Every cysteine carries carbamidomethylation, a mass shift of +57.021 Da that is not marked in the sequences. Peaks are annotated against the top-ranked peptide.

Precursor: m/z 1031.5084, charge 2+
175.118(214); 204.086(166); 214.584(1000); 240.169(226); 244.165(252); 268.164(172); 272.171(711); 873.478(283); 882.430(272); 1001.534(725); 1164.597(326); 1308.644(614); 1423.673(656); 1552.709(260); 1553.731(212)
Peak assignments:
* 175.118 = y1 +R
* 272.171 = y2 +P
* 873.478 = y8
* 1001.534 = y10 +GA
* 1164.597 = y11 +Y
* 1308.644 = y13 +GS
* 1423.673 = y14 +D
* 1552.709 = y15 +E
* 268.164 = IGP internal
ID: EIGPLEDGSYGASSSVQLPR
Estimated confidence: 90%
Lower-ranked matches: n/a
Modified residues: none | Theoretical neutral mass: 2061.0015 Da | Explained intensity: 65% | Cleavages seen: 8 of 19 | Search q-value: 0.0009 | Source protein: Hemicentin-1 (HMCN1, A0A2B4SKM3) | Stretches of unproven order: E1-L5, G8-S9, G11-A12, S13-L18

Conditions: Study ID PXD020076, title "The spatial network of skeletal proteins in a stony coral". Sample from Stylophora pistillata. The study maps spatial protein–protein interactions among the organic matrix proteins embedded in the skeleton of the stony coral Stylophora pistillata. Cleaned, powdered skeleton was chemically cross-linked with BS3, then decalcified in EDTA, giving EDTA-soluble and EDTA-insoluble protein fractions. Cross-linked peptides were identified by tandem mass spectrometry to build interaction networks. Sample conditions: material: skeleton (cleaned skeletal powder); treatment: BS3 cross-linking; extract: EDTA-soluble skeletal organic matrix. Protein cleavage by trypsin. The instrument was Q Exactive HF.